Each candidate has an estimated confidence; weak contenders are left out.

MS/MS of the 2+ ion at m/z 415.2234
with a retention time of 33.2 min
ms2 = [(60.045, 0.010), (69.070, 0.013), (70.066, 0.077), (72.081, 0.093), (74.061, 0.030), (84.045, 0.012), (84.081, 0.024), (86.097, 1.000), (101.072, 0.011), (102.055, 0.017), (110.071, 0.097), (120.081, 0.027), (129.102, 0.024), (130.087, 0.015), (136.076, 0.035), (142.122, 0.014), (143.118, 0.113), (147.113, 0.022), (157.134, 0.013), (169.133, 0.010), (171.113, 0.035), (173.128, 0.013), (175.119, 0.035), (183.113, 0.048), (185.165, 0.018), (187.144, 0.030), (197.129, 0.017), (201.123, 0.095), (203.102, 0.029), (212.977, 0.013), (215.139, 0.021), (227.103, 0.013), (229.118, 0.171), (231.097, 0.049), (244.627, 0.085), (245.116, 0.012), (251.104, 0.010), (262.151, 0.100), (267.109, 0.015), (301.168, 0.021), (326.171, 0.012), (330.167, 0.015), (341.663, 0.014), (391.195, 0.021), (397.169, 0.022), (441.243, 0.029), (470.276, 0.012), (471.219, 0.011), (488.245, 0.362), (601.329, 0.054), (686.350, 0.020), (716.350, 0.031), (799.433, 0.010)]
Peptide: LDIPESR [99%]
Calculated mass: 828.4341 Da
Precursor error: -2.3 ppm
Share of listed intensity explained: 69%
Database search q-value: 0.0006
Source protein: Plexin-B2 (PLXNB2, G3X755)
Observed mass: 828.432 Da
Order not fixed by the main ion series: none
Labelled peaks: 60.045 S immonium; 70.066 P immonium; 84.045 E-H2O immonium; 86.097 L/I immonium; 102.055 E immonium; 175.119 y1; 201.123 a2; 227.103 internal-PE; 229.118 b2; 244.627 y4²⁺; 262.151 y2; 301.168 y5²⁺; 326.171 internal-DIP; 391.195 y3; 471.219 y4-NH3; 488.245 y4; 601.329 y5; 716.350 y6

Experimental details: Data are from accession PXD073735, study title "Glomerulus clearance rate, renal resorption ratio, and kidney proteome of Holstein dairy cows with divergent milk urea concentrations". The specimen is from Bos taurus. Conditions of this sample: strain: German Holstein; material: kidney cortex and medulla; medium: total mixed ration, 15% crude protein. Enzyme: trypsin. Spectrometer: Q Exactive HF.